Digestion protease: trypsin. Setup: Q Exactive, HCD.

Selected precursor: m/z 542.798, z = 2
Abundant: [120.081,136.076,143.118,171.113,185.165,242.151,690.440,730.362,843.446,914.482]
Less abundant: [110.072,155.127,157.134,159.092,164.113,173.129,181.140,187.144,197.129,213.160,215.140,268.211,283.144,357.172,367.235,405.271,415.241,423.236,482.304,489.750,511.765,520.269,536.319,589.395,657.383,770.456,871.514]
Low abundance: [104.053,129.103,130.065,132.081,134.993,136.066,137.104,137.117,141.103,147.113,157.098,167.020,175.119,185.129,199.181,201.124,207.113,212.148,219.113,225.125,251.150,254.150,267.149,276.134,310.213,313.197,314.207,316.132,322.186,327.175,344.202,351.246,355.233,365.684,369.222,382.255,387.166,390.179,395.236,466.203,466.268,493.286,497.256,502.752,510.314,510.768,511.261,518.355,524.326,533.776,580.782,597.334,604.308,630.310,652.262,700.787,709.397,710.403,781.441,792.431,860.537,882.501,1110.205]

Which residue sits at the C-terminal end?
Arginine (R).

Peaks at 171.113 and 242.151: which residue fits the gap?
The gap comes to 71.038. The residue that fits is alanine (A), residue mass 71.037.

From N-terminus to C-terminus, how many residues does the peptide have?
9 residues long.

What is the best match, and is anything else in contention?
GLALWEAYR[+6.0201]
Assignment confidence: almost certain, 99%
Lower-ranked matches: nothing close

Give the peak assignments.
730.362 is y_5+, 143.118 is a_2+, 171.113 is b_2+, 242.151 is b_3+, 136.076 is Imm-Y, 843.446 is y_6+, 914.482 is y_7+, 415.241 is y_3+, 181.140 is y_1+, 157.134 is int(LA-CO), 159.092 is Imm-W, 357.172 is y_5-NH3++, 164.113 is y_1-NH3+, 185.129 is int(LA), 327.175 is y_2-NH3+, 344.202 is y_2+, 365.684 is y_5++, 387.166 is int(WEA), 355.233 is b_4+

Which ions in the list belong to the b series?
b2, b3 and b4.

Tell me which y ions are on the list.
y1, y2, y3, y5, y6 and y7.

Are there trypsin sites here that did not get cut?
Missed cleavages: none.

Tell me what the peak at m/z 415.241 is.
m/z 415.241 represents y_3+, namely the last 3 residues (AYR), charge 1+.